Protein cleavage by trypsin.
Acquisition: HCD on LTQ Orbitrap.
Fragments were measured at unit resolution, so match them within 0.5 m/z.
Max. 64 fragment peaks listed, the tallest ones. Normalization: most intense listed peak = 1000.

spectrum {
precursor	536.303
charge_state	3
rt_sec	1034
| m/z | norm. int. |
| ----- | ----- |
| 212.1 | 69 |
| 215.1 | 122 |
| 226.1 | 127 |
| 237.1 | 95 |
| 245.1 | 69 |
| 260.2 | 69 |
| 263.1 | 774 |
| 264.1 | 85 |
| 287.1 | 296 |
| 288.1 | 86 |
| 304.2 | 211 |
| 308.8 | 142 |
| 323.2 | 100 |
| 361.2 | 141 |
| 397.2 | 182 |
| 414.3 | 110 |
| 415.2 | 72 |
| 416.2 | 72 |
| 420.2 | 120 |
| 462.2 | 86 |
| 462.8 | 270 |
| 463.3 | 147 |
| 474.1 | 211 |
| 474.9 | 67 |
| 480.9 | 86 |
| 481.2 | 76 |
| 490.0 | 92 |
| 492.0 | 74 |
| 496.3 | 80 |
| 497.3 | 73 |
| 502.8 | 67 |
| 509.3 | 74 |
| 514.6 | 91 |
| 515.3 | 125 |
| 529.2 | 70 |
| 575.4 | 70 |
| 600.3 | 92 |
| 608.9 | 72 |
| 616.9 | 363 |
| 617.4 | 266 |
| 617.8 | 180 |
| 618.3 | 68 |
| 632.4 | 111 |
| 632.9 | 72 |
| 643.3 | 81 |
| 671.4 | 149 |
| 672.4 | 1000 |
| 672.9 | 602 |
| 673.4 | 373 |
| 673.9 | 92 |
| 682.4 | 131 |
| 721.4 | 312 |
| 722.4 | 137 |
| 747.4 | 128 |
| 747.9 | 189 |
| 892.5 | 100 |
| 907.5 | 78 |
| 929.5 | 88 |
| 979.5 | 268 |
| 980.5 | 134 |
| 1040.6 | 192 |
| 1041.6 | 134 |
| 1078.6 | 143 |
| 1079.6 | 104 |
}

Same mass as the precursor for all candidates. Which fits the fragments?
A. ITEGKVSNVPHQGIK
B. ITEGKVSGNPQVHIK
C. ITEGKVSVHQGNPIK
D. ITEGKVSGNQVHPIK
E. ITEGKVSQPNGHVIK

B, i.e. ITEGKVSGNPQVHIK. Compare the matched b and y ions: 11 for A, 15 for B, 12 for C, 12 for D and 11 for E.

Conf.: very high
Peak assignments:
y6 721.4
y9 979.5
y3 397.2
y10 1078.6
y6++ 361.2
y6 isotope 722.4
y9 isotope 980.5
y14++ 747.4
b2 215.1
y12++ 632.4
y10 isotope 1079.6
y8 892.5
y4 496.3
y9-H2O++ 481.2
b5 529.2
y2 260.2